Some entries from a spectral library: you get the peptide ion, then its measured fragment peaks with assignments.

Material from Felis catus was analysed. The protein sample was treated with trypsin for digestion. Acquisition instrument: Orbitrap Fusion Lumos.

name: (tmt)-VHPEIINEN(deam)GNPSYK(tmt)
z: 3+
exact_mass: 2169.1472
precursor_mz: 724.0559
peak_list:
  110.0710: 39  # imm(H)
  136.0758: 27  # imm(Y)
  178.2397: 50
  185.0918: 31  # int. PS
  199.1071: 52  # int. PE-CO
  227.1022: 118  # int. PE
  228.1340: 34  # int. IN
  230.1698: 170  # cleaved tag
  235.1192: 26  # int. HP
  244.0925: 26  # int. NE
  282.1792: 42  # b3²⁺
  284.0864: 28
  287.0995: 23  # int. N(deam)GN
  301.2428: 69  # a1
  329.2382: 186  # b1
  332.7024: 280
  340.1868: 98  # int. PEI
  341.2179: 22  # int. IIN
  346.6998: 999  # b4²⁺
  353.1076: 28
  362.2155: 187  # y4²⁺
  376.2755: 277  # y1
  389.2443: 202
  402.2095: 101
  403.2417: 491  # b5²⁺
  419.2377: 24  # y5²⁺
  438.3018: 105  # a2
  445.7875: 60
  459.7840: 96  # b6²⁺
  466.2971: 747  # b2
  516.8053: 92  # b7²⁺
  539.3385: 345  # y2
  543.0290: 23
  563.3615: 22
  567.3177: 27
  571.3371: 35
  572.3271: 34
  581.3262: 119  # b8²⁺
  608.3597: 52  # y3-H2O
  626.3705: 354  # y3
  636.3569: 50
  664.3983: 61  # a4
  692.3926: 464  # b4
  696.3494: 27
  701.8642: 33
  777.4808: 126  # a5
  796.0821: 23
  805.4760: 266  # b5
  837.4657: 72  # y5
  846.4516: 35
  890.5599: 30  # a6
  894.4847: 125  # y6
  918.5601: 167  # b6
  1009.5132: 186  # y7
  1032.6011: 90  # b7
  1096.9976: 29
  1138.5581: 52  # y8
  1161.6456: 55  # b8
  1252.5946: 76  # y9
  1333.6912: 29  # b10
  1430.7104: 28  # b11-NH3
  1447.7294: 30  # b11
  1542.5483: 25
  1676.0109: 24
Certainty: very high, 99%

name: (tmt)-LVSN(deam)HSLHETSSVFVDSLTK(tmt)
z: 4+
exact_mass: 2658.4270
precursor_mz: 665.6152
peak_list:
  110.0710: 156  # imm(H)
  120.0805: 374  # imm(F)
  203.0656: 38  # int. SN(deam)
  219.1487: 79  # int. VF-CO
  230.1699: 134  # cleaved tag
  247.1434: 52  # int. VF
  248.1804: 55
  284.1246: 39  # int. VSN(deam)-H2O
  302.1350: 32  # int. VSN(deam)
  376.2755: 378  # y1
  387.7320: 45  # y5-H2O²⁺
  433.2988: 40
  434.7393: 34  # b6²⁺
  450.2376: 39  # b10³⁺
  477.3231: 999  # y2
  482.2753: 36  # b7-H2O²⁺
  487.3064: 38
  491.2824: 38  # b7²⁺
  496.2536: 81
  502.2581: 89
  517.6375: 39
  526.9703: 49
  531.9563: 50
  545.8125: 108
  546.6843: 39
  559.8109: 164  # b8²⁺
  576.3588: 48
  590.4072: 160  # y3
  597.0155: 40
  604.5499: 37
  624.3317: 244  # b9²⁺
  644.3811: 141  # b4
  659.4295: 69  # y4-H2O
  674.8560: 174  # b10²⁺
  677.4404: 154  # y4
  682.8556: 76
  683.1093: 42
  700.3627: 75
  709.3665: 160  # b11-H2O²⁺
  718.3741: 137  # b11²⁺
  743.8776: 366
  752.8827: 619  # b12-H2O²⁺
  761.8887: 193  # b12²⁺
  770.9119: 34
  774.4562: 96  # y5-H2O
  775.9548: 38
  788.4213: 55
  789.9529: 71
  792.4651: 221  # y5
  796.4230: 36
  797.4225: 113
  802.4172: 702  # b13-H2O²⁺
  811.4218: 198  # b13²⁺
  868.4712: 112  # b6
  870.9560: 68
  875.9529: 51  # b14-H2O²⁺
  884.9570: 272  # b14²⁺
  891.5374: 44  # y6
  921.5214: 80
  953.5638: 47  # a7
  981.5551: 131  # b7
  982.9988: 38  # b16-H2O²⁺
  992.5105: 76
  1027.0209: 42
Certainty: high, 95%